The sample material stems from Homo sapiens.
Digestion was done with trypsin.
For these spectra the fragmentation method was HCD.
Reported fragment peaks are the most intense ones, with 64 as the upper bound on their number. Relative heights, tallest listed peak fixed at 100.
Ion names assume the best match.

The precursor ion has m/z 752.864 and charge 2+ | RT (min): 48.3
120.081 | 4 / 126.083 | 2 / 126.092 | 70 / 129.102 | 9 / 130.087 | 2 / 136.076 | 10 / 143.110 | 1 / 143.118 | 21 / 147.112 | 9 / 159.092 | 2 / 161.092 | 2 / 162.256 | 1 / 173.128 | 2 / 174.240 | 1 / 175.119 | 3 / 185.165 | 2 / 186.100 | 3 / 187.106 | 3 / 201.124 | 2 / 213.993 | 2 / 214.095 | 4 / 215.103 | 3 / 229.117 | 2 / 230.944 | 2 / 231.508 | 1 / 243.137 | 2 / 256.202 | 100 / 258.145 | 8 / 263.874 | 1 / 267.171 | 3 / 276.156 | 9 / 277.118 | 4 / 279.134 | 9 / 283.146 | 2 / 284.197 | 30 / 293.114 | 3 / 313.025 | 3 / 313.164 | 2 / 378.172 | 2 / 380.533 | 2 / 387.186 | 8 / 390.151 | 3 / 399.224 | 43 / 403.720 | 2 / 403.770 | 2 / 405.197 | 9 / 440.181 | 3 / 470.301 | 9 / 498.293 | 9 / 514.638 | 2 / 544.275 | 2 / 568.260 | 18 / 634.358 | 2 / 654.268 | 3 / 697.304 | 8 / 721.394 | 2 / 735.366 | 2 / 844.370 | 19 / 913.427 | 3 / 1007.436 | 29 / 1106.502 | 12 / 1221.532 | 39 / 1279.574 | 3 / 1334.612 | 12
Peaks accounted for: 147.11 [y1], 276.16 [y2], 405.20 [y3], 568.26 [y4], 697.30 [y5], 844.37 [y6], 1007.44 [y7], 1106.50 [y8], 1221.53 [y9], 1334.61 [y10], 284.20 [b2], 399.22 [b3], 498.29 [b4], 129.10 [y1-H2O], 130.09 [y1-NH3], 258.15 [y2-H2O], 387.19 [y3-H2O], 267.17 [b2-NH3], 143.12 [a1], 256.20 [a2], 470.30 [a4], 187.11 [internal-DV-CO], 201.12 [internal-LD-CO], 215.10 [internal-DV], 229.12 [internal-LD], 277.12 [internal-FE], 293.11 [internal-EY], 440.18 [internal-YFE], 120.08 [Imm-F], 136.08 [Imm-Y]
Proposed sequence: [+42.0106]-KLDVYFEYEEK
Probability: 0.75
Close rivals: K[+42.0106]LDVYFEYEEK (prob. 0.20)
Same sequence; the site is what is uncertain.
Protein match: Sec1 family domain-containing protein 1 (SCFD1, Q8WVM8); Taxon: Homo sapiens; Observed mass: 1503.713 Da